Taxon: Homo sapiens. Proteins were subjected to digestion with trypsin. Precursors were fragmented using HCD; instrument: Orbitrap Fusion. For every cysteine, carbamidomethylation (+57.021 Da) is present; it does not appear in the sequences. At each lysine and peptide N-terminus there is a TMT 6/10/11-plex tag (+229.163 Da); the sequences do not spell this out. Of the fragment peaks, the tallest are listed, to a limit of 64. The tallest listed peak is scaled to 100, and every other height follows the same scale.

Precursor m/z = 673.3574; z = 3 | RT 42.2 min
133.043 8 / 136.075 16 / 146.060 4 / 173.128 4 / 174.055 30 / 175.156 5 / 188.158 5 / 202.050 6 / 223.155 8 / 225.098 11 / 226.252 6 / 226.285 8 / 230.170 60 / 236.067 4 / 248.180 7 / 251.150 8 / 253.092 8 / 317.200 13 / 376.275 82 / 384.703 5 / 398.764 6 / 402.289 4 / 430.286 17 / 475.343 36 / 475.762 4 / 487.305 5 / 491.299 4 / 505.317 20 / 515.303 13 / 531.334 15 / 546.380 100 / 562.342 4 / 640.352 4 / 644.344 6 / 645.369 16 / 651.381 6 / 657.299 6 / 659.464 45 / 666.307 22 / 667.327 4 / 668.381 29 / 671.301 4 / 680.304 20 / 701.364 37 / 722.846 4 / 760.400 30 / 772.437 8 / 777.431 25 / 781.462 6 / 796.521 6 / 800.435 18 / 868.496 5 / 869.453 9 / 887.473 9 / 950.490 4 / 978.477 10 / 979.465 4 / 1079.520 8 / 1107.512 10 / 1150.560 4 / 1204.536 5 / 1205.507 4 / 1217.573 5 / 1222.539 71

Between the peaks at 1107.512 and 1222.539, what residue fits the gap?
A residue mass of 115.027, that of aspartate (D), matches the observed gap of 115.027.

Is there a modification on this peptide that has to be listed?
Yes, dioxidation on W6.

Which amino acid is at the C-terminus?
Lysine, K.

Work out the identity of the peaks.
546.380 is y(3)+ | 376.275 is y(1)+ | 1222.539 is b(8)+ | 230.170 is cleaved tag | 659.464 is y(4)+ | 475.343 is y(2)+ | 760.400 is b(5)+ | 680.304 is b(9)++ | 430.286 is b(2)+ | 645.369 is b(4)+ | 531.334 is b(3)+ | 317.200 is b(1)+ | 225.098 is internal DH-CO | 1107.512 is b(7)+ | 978.477 is b(6)+ | 253.092 is internal DH | 223.155 is internal HL-CO | 251.150 is internal HL | 1079.520 is a(7)+ | 796.521 is y(5)+ | 398.764 is y(5)++ | 1204.536 is b(8)-H2O+ | 402.289 is a(2)+ | 671.301 is b(9)-H2O++ | 1205.507 is b(8)-NH3+

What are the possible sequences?
  SLTNDW[Dioxidation]EDHLAVK | 0.90

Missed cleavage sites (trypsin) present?
Zero.

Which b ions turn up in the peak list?
b1, b2, b3, b4, b5, b6, b7, b8 and b9.